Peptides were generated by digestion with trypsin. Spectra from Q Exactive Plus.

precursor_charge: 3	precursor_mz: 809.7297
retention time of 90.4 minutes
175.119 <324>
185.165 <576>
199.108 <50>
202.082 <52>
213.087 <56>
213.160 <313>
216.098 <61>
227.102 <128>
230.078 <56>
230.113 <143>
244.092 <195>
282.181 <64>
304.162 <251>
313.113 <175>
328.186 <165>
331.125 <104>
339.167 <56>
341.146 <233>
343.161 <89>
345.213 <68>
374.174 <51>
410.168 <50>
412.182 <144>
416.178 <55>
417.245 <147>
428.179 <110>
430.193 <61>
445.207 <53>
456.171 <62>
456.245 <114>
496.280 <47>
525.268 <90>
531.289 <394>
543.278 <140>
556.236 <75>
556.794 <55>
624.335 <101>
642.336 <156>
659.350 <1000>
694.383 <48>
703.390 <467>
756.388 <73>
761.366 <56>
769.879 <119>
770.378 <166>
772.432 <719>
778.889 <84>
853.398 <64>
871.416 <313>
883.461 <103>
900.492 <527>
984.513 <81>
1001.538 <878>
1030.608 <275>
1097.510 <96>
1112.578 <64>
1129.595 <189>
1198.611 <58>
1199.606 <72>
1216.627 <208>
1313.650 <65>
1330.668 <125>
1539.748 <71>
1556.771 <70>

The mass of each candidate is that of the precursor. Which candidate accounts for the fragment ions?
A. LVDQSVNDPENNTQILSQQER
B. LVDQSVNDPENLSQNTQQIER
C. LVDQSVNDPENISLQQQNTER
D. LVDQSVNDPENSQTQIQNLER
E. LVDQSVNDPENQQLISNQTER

Select D (LVDQSVNDPENSQTQIQNLER). Matched ions (b and y): 15 for A, 16 for B, 14 for C, 20 for D and 14 for E.

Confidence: almost certain, 99%
Identified fragments: 175.119 y1; 185.165 a2; 199.108 internal PE-CO; 202.082 internal NS; 213.087 internal DP; 213.160 b2; 216.098 internal QS; 227.102 internal PE; 230.078 internal ND; 230.113 internal QT; 244.092 internal DQ; 304.162 y2; 313.113 internal DQS-H2O; 328.186 b3; 331.125 internal DQS; 341.146 internal PEN; 343.161 internal VDQ; 416.178 internal SVND; 417.245 y3; 428.179 internal PENS; 430.193 internal VDQS; 445.207 internal SQTQ; 456.171 internal NDPE; 456.245 b4; 525.268 b5-H2O; 531.289 y4; 543.278 b5; 556.236 internal PENSQ; 556.794 y9-NH3(2+); 624.335 b6-H2O; 659.350 y5; 756.388 b7; 769.879 y13-H2O(2+); 770.378 y13-NH3(2+); 772.432 y6; 778.889 y13(2+); 853.398 b8-H2O; 871.416 b8; 883.461 y7-NH3; 900.492 y7; 984.513 y8-NH3; 1001.538 y8; 1097.510 b10; 1112.578 y9-NH3; 1129.595 y9; 1198.611 y10-H2O; 1199.606 y10-NH3; 1216.627 y10; 1313.650 y11-NH3; 1330.668 y11; 1539.748 y13-NH3; 1556.771 y13